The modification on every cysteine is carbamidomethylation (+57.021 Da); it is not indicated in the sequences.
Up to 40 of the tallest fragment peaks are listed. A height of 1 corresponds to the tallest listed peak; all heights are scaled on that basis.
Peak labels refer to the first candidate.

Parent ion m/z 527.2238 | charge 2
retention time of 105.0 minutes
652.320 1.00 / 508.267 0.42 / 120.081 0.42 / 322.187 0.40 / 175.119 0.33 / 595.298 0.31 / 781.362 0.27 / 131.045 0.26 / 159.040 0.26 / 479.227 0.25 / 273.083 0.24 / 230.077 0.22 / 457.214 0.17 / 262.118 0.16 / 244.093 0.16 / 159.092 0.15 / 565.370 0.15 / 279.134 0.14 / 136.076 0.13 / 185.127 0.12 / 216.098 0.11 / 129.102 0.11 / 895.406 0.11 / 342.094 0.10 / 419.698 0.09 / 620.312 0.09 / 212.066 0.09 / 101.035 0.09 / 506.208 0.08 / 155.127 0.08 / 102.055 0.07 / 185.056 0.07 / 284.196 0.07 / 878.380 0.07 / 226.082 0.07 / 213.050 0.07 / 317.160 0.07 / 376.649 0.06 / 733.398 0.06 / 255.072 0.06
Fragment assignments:
175.119,y1
322.187,y2
508.267,y3
595.298,y4
652.320,y5
781.362,y6
895.406,y7
159.040,b1
273.083,b2
878.380,y7-17
255.072,b2-18
131.045,a1
216.098,int NE-28
226.082,int NE-18
244.093,int NE
102.055,imm E
120.081,imm F
159.092,imm W
Possible sequences:
#1 (carb)-DNEGSWFR (confidence 99%)
Modifications: carbamylation on the N-terminus; Error: +1.8 ppm; Order taken from the database: none

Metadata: Source organism: Homo sapiens. Recorded for this sample: material: cells; strain: 143B.TK- and its rho0 derivative (mixed); method: SILAC labelling, Q Exactive; silac mix: rho0 cells versus parental 143B.TK- cells. The sample was digested using trypsin. The data were collected using HCD fragmentation.